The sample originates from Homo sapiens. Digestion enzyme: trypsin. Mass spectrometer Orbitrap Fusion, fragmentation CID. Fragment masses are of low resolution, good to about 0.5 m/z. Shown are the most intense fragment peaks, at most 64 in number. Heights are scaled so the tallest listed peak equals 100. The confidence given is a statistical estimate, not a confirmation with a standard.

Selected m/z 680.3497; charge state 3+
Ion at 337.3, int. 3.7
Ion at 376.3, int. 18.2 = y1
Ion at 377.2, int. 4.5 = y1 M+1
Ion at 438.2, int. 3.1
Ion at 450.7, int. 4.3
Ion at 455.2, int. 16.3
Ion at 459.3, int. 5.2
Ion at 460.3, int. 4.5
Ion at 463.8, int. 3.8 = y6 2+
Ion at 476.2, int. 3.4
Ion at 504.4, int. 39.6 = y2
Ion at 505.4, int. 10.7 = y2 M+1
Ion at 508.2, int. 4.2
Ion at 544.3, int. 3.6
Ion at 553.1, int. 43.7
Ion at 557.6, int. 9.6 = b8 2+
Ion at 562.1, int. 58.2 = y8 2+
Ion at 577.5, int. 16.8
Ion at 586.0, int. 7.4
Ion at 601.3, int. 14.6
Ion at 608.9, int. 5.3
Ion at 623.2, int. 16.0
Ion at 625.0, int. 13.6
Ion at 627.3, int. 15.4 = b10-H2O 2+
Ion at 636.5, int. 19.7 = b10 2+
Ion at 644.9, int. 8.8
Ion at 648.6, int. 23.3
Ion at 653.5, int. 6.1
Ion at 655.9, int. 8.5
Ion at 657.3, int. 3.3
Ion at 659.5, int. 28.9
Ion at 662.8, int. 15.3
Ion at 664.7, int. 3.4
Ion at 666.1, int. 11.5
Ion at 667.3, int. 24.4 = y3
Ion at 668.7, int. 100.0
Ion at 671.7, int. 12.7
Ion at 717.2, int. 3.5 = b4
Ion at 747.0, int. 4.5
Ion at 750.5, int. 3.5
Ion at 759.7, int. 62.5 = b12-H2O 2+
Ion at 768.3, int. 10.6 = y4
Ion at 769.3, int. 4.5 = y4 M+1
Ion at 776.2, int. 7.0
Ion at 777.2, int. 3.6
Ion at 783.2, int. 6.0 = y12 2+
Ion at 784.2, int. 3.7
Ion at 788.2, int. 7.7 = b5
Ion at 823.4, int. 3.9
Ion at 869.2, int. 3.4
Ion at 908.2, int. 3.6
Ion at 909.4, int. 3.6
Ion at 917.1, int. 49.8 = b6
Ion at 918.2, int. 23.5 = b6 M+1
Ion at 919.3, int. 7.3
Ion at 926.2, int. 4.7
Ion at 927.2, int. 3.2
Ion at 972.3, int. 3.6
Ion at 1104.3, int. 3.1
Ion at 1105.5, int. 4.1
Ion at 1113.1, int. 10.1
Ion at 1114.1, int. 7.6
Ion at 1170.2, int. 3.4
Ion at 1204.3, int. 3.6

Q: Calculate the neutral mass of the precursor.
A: First m/z − 1.00728, then × 3: 2038.027 Da.

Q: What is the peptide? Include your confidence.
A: [TMT6plex]-EDENAEPVGTTYQK[TMT6plex] [very strong, 99%]